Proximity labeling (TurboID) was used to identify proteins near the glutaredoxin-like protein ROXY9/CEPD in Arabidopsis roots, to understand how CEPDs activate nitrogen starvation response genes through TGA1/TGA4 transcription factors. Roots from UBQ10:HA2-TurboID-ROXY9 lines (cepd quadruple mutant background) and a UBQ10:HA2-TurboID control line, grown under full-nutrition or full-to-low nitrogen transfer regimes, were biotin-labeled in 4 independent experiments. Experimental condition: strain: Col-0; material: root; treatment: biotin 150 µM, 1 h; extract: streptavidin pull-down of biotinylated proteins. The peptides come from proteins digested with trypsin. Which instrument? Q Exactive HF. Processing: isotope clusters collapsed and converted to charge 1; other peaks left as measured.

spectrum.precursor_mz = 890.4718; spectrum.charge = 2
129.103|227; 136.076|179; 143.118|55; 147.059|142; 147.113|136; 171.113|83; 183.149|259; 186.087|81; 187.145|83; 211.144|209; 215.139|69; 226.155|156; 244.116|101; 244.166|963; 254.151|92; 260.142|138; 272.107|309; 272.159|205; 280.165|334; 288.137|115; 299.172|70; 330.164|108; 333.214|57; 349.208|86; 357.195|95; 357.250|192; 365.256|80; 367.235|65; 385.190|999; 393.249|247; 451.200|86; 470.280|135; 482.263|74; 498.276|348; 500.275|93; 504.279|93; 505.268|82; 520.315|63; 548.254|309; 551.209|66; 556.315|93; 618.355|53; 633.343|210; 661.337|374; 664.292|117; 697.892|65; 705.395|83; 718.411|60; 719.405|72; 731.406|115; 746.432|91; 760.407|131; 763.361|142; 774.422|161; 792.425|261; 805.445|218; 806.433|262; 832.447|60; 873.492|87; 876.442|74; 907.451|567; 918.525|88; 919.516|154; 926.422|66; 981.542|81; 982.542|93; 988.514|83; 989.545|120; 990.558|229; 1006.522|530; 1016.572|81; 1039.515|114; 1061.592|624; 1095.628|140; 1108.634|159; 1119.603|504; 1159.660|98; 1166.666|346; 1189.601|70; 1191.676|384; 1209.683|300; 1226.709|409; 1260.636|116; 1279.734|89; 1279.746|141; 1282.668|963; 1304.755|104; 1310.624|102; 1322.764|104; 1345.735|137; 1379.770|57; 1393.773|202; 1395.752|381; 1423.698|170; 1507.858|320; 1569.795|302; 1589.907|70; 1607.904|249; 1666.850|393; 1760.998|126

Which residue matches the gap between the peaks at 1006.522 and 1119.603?
Gap 113.081: leucine or isoleucine (L/I), residue mass 113.084.

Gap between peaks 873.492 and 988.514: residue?
Taking the difference yields 115.022, in agreement with aspartate (D), residue mass 115.027.

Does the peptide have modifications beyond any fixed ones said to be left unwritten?
Yes. Modification entry: propionamide on C3.

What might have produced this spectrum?
LPC[Propionamide]IYLVDSGGAYLPK
Confidence: high, 90%

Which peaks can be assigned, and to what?
147.113 y1, 244.166 y2, 357.250 y3, 520.315 y4, 705.395 y7, 792.425 y8, 907.451 y9, 1006.522 y10, 1119.603 y11, 1282.668 y12, 1395.752 y13, 1569.795 y14, 1666.850 y15, 211.144 b2, 385.190 b3, 498.276 b4, 661.337 b5, 774.422 b6, 873.492 b7, 988.514 b8, 1189.601 b11, 1260.636 b12, 1423.698 b13, 129.103 y1-H2O, 226.155 y2-H2O, 183.149 a2, 357.195 a3, 470.280 a4, 633.343 a5, 746.432 a6, 186.087 internal GGA, 260.142 internal C[Propionamide]I-CO, 272.107 internal PC[Propionamide], 288.137 internal C[Propionamide]I, 451.200 internal C[Propionamide]IY, 548.254 internal PC[Propionamide]IY, 760.407 internal PC[Propionamide]IYLV, 136.076 Imm-Y

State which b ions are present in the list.
b2, b3, b4, b5, b6, b7, b8, b11, b12 and b13.

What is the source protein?
Methylcrotonoyl-CoA carboxylase beta chain, mitochondrial (MCCB, Q9LDD8), residues 183 to 198; the same sequence is also encoded elsewhere (other genes: 1).

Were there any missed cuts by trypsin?
No, none.

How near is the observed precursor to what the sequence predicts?
The deviation from the calculated m/z of 890.4711 is +0.8 ppm.